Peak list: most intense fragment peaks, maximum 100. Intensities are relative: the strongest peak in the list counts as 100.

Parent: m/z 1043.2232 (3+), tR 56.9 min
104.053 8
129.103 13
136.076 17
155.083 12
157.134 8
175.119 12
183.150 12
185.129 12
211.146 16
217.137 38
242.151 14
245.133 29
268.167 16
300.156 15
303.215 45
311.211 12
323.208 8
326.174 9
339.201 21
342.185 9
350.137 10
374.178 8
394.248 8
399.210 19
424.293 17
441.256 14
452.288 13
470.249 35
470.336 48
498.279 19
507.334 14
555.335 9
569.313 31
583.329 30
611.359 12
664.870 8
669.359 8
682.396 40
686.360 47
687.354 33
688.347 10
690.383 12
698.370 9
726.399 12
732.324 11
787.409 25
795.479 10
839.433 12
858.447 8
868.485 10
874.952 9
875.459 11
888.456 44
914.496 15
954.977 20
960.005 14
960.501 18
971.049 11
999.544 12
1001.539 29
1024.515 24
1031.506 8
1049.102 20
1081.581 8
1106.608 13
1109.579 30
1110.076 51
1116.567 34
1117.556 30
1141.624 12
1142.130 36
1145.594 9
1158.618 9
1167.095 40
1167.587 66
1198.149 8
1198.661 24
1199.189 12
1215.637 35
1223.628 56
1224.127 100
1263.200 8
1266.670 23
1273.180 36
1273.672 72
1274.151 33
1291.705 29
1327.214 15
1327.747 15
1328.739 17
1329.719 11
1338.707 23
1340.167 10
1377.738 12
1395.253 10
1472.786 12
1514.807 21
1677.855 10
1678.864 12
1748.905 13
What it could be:
- IAGPLMVIDGIEGIAYGEIVDITTPNGDKR (confidence 0.99)
Mods: none; Intensity explained: 60%; Bond coverage: 23 of 29; Protein match: A-type ATP synthase subunit B (atpB, Q6LYE6); Location: 16-45; Protein's organism: Methanococcus maripaludis; Precursor neutral mass: 3126.648 Da
Labelled peaks:
m/z 104.053: imm(M)
m/z 136.076: imm(Y)
m/z 157.134: a2
m/z 175.119: y1
m/z 185.129: b2
m/z 242.151: b3
m/z 268.167: internal-GPL
m/z 300.156: internal-GIE
m/z 303.215: y2
m/z 311.211: a4
m/z 339.201: b4
m/z 342.185: internal-PLM
m/z 350.137: internal-YGE
m/z 399.210: internal-GPLM
m/z 424.293: a5
m/z 441.256: internal-PLMV
m/z 452.288: b5
m/z 555.335: a6
m/z 583.329: b6
m/z 664.870: y12++
m/z 682.396: b7
m/z 686.360: y6
m/z 787.409: y7
m/z 795.479: b8
m/z 839.433: y15++
m/z 874.952: y16++
m/z 875.459: y16++ 13C
m/z 888.456: y8
m/z 960.005: y18++
m/z 960.501: y18++ 13C
m/z 1001.539: y9
m/z 1024.515: y19++
m/z 1109.579: y21++
m/z 1110.076: y21++ 13C
m/z 1116.567: y10
m/z 1167.095: y22++
m/z 1167.587: y22++ 13C
m/z 1215.637: y11
m/z 1223.628: y23++
m/z 1224.127: y23++ 13C
m/z 1266.670: b13
m/z 1273.180: y24++
m/z 1273.672: y24++ 13C
m/z 1328.739: y12
m/z 1338.707: y25++
m/z 1514.807: y14
m/z 1677.855: y15
m/z 1678.864: y15 13C
m/z 1748.905: y16

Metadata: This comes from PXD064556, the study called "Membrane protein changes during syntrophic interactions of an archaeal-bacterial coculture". Organisms in this study: Nitratidesulfovibrio vulgaris str. Hildenborough and Methanococcus maripaludis S2. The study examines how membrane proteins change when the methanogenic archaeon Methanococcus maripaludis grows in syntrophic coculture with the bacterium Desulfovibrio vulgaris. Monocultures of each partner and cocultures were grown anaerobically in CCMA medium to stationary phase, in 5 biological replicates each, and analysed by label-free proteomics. Sample details: treatment: monoculture; material: whole cells; medium: CCMA medium, anaerobic, 37 °C; time: stationary phase. Digestion was done with trypsin. Which instrument and fragmentation? Orbitrap Exploris 480 and HCD.